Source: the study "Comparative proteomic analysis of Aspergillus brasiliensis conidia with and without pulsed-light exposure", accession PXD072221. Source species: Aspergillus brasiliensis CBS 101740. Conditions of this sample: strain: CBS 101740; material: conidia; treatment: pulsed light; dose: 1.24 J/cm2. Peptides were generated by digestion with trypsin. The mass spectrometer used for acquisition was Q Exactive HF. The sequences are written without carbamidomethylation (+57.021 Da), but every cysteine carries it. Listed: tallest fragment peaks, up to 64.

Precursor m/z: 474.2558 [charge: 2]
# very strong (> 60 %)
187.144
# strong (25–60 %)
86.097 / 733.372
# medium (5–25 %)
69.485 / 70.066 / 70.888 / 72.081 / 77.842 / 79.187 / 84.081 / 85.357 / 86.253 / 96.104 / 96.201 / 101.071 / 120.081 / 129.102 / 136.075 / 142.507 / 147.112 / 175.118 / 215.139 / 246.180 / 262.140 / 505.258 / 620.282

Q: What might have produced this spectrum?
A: TILDSGVDK
P(correct): 99%

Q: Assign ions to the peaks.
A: 72.081 imm. V, 84.081 imm. K-NH3, 86.097 imm. L/I, 129.102 y1-H2O, 147.112 y1, 187.144 a2, 215.139 b2, 262.140 y2, 505.258 y5, 620.282 y6, 733.372 y7